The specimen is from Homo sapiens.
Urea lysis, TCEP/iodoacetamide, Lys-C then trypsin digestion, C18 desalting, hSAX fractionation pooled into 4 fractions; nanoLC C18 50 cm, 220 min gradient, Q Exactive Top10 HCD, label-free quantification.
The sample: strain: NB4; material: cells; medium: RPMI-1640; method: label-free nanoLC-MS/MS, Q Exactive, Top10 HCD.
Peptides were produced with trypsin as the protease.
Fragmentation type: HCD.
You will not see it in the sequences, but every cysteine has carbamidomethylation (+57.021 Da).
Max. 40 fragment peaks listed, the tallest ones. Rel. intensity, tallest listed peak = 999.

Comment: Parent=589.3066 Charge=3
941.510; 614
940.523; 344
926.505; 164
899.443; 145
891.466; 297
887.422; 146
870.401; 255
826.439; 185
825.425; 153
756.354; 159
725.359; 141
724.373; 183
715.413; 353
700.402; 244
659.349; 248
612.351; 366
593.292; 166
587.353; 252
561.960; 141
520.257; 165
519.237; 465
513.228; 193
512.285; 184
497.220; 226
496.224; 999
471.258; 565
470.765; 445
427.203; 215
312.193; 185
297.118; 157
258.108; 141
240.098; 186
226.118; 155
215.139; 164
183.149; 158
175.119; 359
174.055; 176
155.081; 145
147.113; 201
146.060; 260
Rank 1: EQGQAPITPQ[Deamidated]QGQALAK
Reliability: 0.80
Could also be: EQGQ[Deamidated]APITPQQGQALAK - 0.05
Protein match: Rho-related GTP-binding protein RhoG (RHOG, P84095)
Species: Homo sapiens
Ion assignments (first sequence): 147.11 is y1; 240.10 is b2-H2O; 258.11 is b2; 297.12 is b3-H2O; 312.19 is PIT internal; 471.26 is y9++; 496.22 is b5-H2O; 587.35 is y6; 715.41 is y7; 724.37 is b7; 825.43 is b8; 941.51 is y9